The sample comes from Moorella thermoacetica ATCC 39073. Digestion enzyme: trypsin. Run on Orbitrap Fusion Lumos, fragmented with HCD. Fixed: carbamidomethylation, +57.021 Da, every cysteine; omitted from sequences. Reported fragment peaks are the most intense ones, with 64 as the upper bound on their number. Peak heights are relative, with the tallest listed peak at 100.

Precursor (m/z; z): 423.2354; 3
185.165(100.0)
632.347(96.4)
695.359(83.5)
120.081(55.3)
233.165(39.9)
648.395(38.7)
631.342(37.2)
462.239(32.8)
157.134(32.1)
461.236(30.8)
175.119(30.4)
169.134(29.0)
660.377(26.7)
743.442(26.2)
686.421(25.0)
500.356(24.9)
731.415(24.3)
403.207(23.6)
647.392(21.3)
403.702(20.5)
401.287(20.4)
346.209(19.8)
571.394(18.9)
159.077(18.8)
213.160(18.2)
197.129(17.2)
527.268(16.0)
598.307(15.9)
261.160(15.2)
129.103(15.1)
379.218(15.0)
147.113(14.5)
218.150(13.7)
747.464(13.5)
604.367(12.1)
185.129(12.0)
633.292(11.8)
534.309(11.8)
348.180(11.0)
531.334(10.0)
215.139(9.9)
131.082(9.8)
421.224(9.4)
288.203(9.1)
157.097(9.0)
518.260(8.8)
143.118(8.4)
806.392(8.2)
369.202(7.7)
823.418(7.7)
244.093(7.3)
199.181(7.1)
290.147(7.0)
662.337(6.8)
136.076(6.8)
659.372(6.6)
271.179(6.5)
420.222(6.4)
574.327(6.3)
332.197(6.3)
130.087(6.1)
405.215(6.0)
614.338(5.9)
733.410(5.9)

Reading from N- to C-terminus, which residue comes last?
Arginine (R)

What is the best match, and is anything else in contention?
FLAIQPAGTHGR
Conf.: 99%

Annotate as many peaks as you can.
120.081 (immonium F), 175.119 (y1), 233.165 (a2), 261.160 (b2), 332.197 (b3), 348.180 (y7^2), 369.202 (y3), 403.207 (y8-H2O^2), 403.702 (y8-NH3^2), 527.268 (y5), 598.307 (y6), 695.359 (y7), 806.392 (y8-NH3), 823.418 (y8)